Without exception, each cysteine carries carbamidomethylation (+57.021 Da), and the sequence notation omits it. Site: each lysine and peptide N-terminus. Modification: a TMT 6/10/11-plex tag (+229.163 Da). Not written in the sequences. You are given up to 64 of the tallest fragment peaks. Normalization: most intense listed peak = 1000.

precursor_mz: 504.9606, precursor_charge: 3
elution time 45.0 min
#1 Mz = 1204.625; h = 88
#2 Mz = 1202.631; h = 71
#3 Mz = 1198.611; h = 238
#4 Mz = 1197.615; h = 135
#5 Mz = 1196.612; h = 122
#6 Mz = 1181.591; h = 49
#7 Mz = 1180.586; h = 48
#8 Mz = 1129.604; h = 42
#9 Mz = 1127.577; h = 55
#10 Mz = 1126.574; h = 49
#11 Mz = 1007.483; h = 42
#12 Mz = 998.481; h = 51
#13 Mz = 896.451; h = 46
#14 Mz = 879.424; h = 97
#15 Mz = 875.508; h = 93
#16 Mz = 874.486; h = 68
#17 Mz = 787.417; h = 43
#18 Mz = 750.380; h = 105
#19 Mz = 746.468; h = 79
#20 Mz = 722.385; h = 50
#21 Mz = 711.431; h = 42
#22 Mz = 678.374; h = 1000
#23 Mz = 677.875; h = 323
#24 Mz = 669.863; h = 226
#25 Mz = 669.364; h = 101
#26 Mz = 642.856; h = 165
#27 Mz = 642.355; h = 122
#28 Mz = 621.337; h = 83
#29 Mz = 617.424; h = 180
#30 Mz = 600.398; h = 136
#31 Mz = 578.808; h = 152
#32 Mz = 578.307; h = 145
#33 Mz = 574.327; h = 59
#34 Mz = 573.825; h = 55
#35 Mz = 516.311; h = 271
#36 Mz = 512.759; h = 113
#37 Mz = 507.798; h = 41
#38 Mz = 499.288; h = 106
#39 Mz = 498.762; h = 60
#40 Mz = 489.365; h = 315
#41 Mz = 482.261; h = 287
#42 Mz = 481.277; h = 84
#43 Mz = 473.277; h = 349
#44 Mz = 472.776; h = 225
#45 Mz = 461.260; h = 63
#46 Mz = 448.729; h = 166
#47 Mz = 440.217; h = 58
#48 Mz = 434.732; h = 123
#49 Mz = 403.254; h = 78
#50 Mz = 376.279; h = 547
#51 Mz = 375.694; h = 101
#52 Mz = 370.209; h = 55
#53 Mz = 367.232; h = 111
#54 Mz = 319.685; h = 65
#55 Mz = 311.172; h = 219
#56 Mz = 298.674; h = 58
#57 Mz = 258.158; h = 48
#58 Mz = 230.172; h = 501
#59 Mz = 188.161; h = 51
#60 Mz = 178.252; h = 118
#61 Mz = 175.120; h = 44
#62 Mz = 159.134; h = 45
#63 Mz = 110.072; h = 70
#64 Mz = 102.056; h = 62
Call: HDREEQLK (confidence 99%)
Modified residues: only the fixed ones; Molecular formula: C59[13C]8H111N17[15N]2O20; Monoisotopic mass: 1511.8462 Da; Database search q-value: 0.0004; Protein: Outer membrane efflux protein (Dhaf_4479, B8FWI2); Precursor neutral mass: 1511.860 Da; Order taken from the database: none
Identified fragments: 376.279 (y1 +K), 489.365 (y2 +L), 617.424 (y3 +Q), 746.468 (y4 +E), 875.508 (y5 +E), 516.311 (y6++ +R), 573.825 (y7++ +D), 367.232 (b1 +H), 482.261 (b2 +D), 319.685 (b3++ +R), 896.451 (b5 +EE), 448.729 (b5++), 512.759 (b6++ +Q), 600.398 (y3-NH3), 507.798 (y6-NH3++), 621.337 (b3-NH3), 311.172 (b3-NH3++), 750.380 (b4-NH3), 375.694 (b4-NH3++), 879.424 (b5-NH3), 440.217 (b5-NH3++), 1007.483 (b6-NH3), 499.288 (precursor-NH3+++), 102.056 (imm(E)), 110.072 (imm(H)), 230.172 (tag ion), 574.327 (y7++ M+1)

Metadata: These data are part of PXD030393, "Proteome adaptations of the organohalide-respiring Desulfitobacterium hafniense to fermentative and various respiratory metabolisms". The biological source of the sample is Desulfitobacterium hafniense DCB-2. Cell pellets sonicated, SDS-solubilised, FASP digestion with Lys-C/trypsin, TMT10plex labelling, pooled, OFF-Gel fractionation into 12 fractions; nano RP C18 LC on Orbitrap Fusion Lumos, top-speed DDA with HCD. Experimental condition: strain: DCB-2; material: cells; extract: OFF-Gel peptide fraction; fraction: 04. Digestion protease: trypsin. Data were collected with HCD fragmentation on Orbitrap Fusion Lumos.